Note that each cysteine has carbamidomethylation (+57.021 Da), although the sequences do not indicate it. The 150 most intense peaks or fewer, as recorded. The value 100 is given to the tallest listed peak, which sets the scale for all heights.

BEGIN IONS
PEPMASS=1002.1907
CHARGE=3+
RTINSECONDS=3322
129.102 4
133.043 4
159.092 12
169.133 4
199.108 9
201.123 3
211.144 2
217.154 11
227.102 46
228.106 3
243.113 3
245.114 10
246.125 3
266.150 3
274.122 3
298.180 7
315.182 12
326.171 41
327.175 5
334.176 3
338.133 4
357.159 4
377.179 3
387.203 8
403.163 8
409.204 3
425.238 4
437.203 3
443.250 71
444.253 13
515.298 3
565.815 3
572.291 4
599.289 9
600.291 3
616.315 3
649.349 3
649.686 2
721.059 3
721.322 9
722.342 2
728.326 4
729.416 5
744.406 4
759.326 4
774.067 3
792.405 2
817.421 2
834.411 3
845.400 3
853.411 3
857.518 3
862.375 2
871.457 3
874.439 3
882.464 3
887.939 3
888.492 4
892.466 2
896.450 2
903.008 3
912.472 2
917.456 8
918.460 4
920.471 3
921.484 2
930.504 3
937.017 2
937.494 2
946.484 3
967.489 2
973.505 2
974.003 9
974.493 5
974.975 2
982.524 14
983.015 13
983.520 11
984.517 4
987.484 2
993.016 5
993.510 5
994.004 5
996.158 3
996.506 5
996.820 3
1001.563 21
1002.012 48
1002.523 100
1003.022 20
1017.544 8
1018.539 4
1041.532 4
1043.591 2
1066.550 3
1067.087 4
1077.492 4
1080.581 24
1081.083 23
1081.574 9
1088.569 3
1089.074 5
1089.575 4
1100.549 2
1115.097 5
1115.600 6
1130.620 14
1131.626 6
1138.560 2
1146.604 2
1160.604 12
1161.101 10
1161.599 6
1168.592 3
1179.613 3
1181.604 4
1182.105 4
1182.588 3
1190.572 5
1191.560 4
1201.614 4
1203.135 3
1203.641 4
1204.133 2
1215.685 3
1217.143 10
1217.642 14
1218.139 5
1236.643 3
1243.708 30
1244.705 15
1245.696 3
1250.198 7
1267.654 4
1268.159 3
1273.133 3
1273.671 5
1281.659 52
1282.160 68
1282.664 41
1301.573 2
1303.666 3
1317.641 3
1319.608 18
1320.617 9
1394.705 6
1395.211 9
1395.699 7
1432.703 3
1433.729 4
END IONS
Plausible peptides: {"SLWKPYLEILPKAYTCPVCLEPEVV": "99%"}
Formula: C141H218N30O38S2; Matched intensity: 55%; Bond coverage: 13 of 24
Explained peaks: imm(C(cam)) = 133.043; imm(W) = 159.092; internal EP-CO = 199.108; b2 = 201.123; internal LP = 211.144; y2 = 217.154; internal EP = 227.102; internal EP 13C = 228.106; internal CL-CO = 246.125; internal CL = 274.122; internal WK = 315.182; internal PEV = 326.171; internal PEV 13C = 327.175; internal CPV = 357.159; b3 = 387.203; internal CLE = 403.163; y4-H2O = 425.238; y4 = 443.250; y4 13C = 444.253; b4 = 515.298; b9^2 = 565.815; y5 = 572.291; internal PVCLE = 599.289; internal PVCLE 13C = 600.291; internal PYLEIL = 729.416; y7 = 845.400; b7 = 888.492; b16-H2O^2 = 973.505; b16-NH3^2 = 974.003; b16^2 = 982.524; p-NH3^3 = 996.506; b8 = 1017.544; b8 13C = 1018.539; y9 = 1041.532; b18^2 = 1080.581; b18^2 13C = 1081.083; b9 = 1130.620; b9 13C = 1131.626; b19^2 = 1160.604; b19^2 13C = 1161.101; b19^2 13C2 = 1161.599; b20^2 = 1217.143; b20^2 13C = 1217.642; b20^2 13C2 = 1218.139; y21-H2O^2 = 1236.643; b10 = 1243.708; b10 13C = 1244.705; b21-NH3^2 = 1273.133; b21^2 = 1281.659; b21^2 13C = 1282.160; b21^2 13C2 = 1282.664; b23^2 = 1394.705; b23^2 13C = 1395.211

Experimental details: Sample details: run type: standard. Fragmentation by HCD. Sample: chemically synthesised peptides.